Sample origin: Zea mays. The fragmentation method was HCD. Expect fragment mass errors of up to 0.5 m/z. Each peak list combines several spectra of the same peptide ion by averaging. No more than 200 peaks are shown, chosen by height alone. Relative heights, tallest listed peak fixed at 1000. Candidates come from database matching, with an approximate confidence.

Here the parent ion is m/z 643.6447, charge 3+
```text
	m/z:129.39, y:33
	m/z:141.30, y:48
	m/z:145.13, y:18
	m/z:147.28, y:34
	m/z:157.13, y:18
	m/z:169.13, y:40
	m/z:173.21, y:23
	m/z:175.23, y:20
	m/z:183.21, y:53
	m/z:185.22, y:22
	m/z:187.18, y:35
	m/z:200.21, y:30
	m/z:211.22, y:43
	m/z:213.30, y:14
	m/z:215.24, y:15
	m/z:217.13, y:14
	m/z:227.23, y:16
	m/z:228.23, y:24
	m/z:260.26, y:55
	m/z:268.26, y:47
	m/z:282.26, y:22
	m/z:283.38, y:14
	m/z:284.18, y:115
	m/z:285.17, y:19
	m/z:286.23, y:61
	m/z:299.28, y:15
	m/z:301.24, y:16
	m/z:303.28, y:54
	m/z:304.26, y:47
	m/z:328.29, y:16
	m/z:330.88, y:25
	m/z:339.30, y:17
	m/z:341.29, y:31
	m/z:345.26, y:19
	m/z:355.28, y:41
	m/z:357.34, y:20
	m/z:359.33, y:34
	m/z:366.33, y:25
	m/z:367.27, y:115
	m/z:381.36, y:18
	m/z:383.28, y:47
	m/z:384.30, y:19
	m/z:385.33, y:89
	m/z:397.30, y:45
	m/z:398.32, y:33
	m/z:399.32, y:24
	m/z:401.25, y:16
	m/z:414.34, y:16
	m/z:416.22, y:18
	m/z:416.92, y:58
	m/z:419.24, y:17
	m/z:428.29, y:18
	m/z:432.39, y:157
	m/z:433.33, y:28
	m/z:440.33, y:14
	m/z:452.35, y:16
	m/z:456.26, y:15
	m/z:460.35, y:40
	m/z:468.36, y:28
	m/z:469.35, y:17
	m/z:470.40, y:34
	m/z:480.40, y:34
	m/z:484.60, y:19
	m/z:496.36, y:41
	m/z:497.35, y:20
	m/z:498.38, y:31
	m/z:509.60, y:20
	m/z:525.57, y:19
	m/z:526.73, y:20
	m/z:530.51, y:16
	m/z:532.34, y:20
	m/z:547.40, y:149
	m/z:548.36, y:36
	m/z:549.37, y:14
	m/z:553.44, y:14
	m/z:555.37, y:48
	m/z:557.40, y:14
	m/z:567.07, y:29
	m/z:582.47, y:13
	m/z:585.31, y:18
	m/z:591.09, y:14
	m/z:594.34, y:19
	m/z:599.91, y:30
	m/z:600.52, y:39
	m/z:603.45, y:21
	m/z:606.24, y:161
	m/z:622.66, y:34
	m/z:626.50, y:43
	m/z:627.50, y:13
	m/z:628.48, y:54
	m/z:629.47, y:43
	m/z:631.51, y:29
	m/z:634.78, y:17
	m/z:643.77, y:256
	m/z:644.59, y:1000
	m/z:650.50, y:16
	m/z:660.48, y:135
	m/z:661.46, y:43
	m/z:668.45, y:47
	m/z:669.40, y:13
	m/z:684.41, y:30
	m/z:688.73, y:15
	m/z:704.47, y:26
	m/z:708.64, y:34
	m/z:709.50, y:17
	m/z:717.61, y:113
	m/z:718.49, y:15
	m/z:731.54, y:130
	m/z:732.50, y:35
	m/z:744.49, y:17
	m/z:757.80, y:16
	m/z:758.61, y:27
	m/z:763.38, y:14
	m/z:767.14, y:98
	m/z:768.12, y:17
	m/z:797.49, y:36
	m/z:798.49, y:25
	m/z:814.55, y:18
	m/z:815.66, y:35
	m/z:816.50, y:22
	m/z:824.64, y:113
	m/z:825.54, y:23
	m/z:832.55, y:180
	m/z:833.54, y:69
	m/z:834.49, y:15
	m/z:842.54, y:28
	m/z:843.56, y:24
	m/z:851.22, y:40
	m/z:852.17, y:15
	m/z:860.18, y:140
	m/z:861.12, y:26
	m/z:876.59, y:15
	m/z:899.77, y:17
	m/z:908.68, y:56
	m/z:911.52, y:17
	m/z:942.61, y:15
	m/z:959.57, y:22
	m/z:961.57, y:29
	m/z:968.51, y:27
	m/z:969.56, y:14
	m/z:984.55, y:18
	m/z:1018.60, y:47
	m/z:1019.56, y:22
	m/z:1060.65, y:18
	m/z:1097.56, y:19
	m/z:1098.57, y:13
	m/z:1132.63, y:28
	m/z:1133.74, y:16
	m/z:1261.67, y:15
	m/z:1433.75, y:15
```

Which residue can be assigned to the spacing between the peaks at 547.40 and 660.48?
Measured gap 113.08 versus residue mass 113.08: a match to leucine or isoleucine (L/I).

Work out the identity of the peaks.
y1 +K 147.28 | y2 +R 303.28 | y3 +E 432.39 | y4 +D 547.40 | y5 +I 660.48 | y6 +A 731.54 | y7 +T 832.55 | y7++ 416.92 | y8 +E 961.57 | y9 +G 1018.60 | y10 +N 1132.63 | y10++ 567.07 | y11 +E 1261.67 | y11++ 631.51 | y13 +GD 1433.75 | y13++ 717.61 | y14++ +V 767.14 | y15++ +D 824.64 | y16++ +A 860.18 | y17++ +P 908.68 | y17+++ 606.24 | b2 +LP 211.22 | b3 +A 282.26 | b4 +D 397.30 | b5 +V 496.36 | b6 +G 553.44 | b7 +D 668.45 | b8 +E 797.49 | b9 +N 911.52 | b9++ 456.26 | b10 +G 968.51 | b11 +E 1097.56 | b12++ +T 599.91 | y3-H2O 414.34 | b12-H2O++ 591.09 | a2 183.21 | y3 isotope 433.33 | y4 isotope 548.36 | y5 isotope 661.46 | b7 isotope 669.40 | y6 isotope 732.50 | y7 isotope 833.54 | b10 isotope 969.56 | y9 isotope 1019.56 | b11 isotope 1098.57 | y10 isotope 1133.74

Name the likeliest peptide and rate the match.
LPADVGDENGETAIDERK (0.99)

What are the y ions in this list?
y1, y2, y3, y4, y5, y6, y7, y8, y9, y10, y11, y13, y14, y15, y16 and y17.

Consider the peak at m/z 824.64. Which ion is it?
m/z 824.64 represents y15++, namely the last 15 residues (DVGDENGETAIDERK), charge 2+.

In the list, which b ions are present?
b2, b3, b4, b5, b6, b7, b8, b9, b10, b11 and b12.